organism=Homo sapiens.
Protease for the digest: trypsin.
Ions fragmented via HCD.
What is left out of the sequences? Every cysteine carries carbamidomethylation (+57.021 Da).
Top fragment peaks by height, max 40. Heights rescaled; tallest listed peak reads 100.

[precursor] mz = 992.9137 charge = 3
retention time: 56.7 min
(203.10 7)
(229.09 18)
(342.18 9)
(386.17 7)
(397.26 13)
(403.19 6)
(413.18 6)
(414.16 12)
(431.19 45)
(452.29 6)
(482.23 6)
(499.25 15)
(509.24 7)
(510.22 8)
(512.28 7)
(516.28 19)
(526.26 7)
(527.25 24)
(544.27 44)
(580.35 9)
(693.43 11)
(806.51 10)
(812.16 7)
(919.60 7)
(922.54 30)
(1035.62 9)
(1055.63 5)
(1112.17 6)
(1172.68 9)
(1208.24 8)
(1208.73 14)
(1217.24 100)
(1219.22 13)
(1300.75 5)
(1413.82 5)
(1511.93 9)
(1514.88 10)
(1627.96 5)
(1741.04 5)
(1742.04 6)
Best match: TTNNIPLLQQILLTLQHLPLTVDHLK (confidence 99%)
Mods: none; Molecular formula: C136H230N36O38; Theoretical neutral mass: 2975.7172 Da
Identified fragments:
b2: 203.10
internal NN: 229.09
internal NNI: 342.18
y3: 397.26
a4: 403.19
b4-H2O: 413.18
b4-NH3: 414.16
b4: 431.19
internal PLLQ: 452.29
y4: 512.28
a5: 516.28
b5-H2O: 526.26
b5-NH3: 527.25
b5: 544.27
internal PLLQQ: 580.35
internal PLLQQI: 693.43
y8: 922.54
y9: 1035.62
y18++: 1055.63
y19++: 1112.17
y10: 1172.68
y21-H2O++: 1208.24
y21-NH3++: 1208.73
y21++: 1217.24
y11: 1300.75
y12: 1413.82
y13: 1514.88
y14: 1627.96
y15: 1741.04
y15 iso1: 1742.04